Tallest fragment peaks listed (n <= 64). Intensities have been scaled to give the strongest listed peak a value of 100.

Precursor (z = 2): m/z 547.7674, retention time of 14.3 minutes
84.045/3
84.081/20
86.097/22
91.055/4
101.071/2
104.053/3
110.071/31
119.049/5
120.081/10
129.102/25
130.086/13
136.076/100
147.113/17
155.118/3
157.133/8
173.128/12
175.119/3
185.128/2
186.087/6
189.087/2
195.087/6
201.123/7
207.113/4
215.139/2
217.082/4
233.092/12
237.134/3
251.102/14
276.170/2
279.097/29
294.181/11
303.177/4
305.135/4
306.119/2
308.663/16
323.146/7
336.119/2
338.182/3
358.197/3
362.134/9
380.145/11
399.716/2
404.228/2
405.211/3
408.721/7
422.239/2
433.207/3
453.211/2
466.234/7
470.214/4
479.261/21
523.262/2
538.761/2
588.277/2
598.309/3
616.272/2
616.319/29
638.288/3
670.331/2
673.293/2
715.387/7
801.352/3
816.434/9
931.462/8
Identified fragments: y1 (147.113), y2 (294.181), y3 (422.239), y4 (479.261), y5 (616.319), y5^2 (308.663), y6 (715.387), y6^2 (358.197), y7 (816.434), y7^2 (408.721), y8 (931.462), y8^2 (466.234), b2 (279.097), b3 (380.145), b5 (616.272), b6 (673.293), b7 (801.352), y1-18 (129.102), y1-17 (130.086), y2-18 (276.170), y3-18 (404.228), y3-17 (405.211), y7-18^2 (399.716), b3-18 (362.134), a2 (251.102), a5 (588.277), precursor-18^2 (538.761), internal-TV-28 (173.128), internal-GQ (186.087), internal-DT-28 (189.087), internal-HG (195.087), internal-TV (201.123), internal-DT (217.082), internal-VH (237.134), internal-HGQ (323.146), internal-TVH (338.182), internal-DTVH (453.211), internal-HGQF (470.214), immonium Q-17 (84.045), immonium K-17 (84.081), immonium Q (101.071), immonium H (110.071), immonium F (120.081), immonium Y (136.076)
What it could be:
1. YDTVHGQFK - 0.99
Elemental formula: C50H71N13O15 | Precursor mass error: +0.9 ppm | Intensity explained: 84% | Bond coverage: 8 of 8 | Source protein: Glyceraldehyde-3-phosphate dehydrogenase (Cthe_0137, A3DBP9) | Protein positions: 48-56 | Protein's organism: Acetivibrio thermocellus | Observed mass: 1093.520 Da | Order not fixed by the main ion series: none

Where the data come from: Recorded for this sample: organism: SEM1b microbial consortium (Ruminiclostridium thermocellum, Coprothermobacter proteolyticus, Methanothermobacter thermautotrophicus and others); material: cells from culture; medium: spruce cellulose medium; time: 13 h. The digest was prepared with trypsin. Peptides were fragmented with HCD and the spectra were recorded on Q Exactive.